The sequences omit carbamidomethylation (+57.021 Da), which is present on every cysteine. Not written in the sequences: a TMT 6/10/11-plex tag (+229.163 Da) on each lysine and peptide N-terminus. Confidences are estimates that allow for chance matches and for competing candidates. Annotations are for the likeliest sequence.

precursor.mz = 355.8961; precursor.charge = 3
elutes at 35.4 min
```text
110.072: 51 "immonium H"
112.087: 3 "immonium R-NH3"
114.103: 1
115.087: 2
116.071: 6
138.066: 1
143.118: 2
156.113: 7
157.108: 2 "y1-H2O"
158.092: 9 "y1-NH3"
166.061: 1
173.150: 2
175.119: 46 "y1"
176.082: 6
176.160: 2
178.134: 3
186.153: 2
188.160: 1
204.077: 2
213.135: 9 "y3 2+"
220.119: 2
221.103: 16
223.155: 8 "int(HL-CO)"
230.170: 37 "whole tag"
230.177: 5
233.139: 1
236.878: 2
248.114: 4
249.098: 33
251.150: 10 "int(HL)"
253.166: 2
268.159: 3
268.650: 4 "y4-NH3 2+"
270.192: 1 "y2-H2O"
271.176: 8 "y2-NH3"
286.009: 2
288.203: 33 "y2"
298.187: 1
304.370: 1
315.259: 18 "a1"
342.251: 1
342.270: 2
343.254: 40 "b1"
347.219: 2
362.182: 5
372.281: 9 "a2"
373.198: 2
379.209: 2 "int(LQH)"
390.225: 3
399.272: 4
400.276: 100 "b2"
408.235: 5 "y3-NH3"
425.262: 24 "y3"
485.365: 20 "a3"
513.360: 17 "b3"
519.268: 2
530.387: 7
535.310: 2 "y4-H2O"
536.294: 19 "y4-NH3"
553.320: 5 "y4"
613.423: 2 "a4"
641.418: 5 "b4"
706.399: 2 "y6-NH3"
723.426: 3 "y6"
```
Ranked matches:
1) LGLQHLR | high, 99%
Precursor error: +0.7 ppm
Matched intensity: 78%
Backbone bonds with an ion: 6 of 6
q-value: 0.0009
From protein: ADP-ribosylation factor 5 (ARF5, P84085)
Position in protein: 143-149

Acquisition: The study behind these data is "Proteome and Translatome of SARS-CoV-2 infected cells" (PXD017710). Sample origin: Homo sapiens. Sample conditions: run type: fraction series; material: cells; fraction: 8. Proteins were cut into peptides with trypsin. How were the spectra acquired? On Q Exactive HF, using HCD.